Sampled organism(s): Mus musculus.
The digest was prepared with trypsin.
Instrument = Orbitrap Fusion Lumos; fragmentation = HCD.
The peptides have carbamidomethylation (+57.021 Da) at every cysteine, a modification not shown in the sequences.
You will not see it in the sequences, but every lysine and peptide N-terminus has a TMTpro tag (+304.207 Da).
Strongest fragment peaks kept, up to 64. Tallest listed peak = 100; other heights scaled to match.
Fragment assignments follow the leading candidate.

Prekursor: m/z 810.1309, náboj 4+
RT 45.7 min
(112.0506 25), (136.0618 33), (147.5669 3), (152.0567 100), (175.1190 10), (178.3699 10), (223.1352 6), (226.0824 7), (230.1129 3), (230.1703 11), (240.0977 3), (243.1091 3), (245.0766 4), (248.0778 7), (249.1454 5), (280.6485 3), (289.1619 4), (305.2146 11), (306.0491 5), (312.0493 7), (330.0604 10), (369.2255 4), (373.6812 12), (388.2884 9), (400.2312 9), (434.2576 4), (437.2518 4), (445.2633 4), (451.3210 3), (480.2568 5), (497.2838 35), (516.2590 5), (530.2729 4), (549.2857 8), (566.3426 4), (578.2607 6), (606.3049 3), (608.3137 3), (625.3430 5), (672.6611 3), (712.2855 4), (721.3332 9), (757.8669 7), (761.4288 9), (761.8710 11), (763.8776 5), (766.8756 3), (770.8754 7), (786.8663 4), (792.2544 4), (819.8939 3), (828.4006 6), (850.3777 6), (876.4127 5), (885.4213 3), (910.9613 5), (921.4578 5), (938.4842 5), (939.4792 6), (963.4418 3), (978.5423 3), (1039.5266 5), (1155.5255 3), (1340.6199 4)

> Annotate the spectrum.
y1 175.1190; y4^2+ 249.1454; tag ion 305.2146; y3 400.2312; b1 434.2576; y4-NH3 480.2568; y4 497.2838; b2 549.2857; b3 606.3049; y5-NH3 608.3137; y5 625.3430; b4 721.3332; b8^2+ 763.8776; b9-NH3^2+ 819.8939; b9^2+ 828.4006; b5 850.3777; b10-H2O^2+ 876.4127; b10^2+ 885.4213; y8-NH3 921.4578; y8 938.4842; y9 1039.5266; y12 1340.6199

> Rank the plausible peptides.
EDGN[Deamidated]EEDKENQGDETQGQQPPQR
Match confidence: confident, 99%
Runners-up: none found

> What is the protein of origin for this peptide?
Y-box-binding protein 1 (Ybx1, P62960), residues 255 to 277.

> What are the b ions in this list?
b1, b2, b3, b4, b5, b8, b9 and b10.

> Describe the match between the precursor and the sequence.
Error in ppm: -0.2 (calculated m/z 810.1310).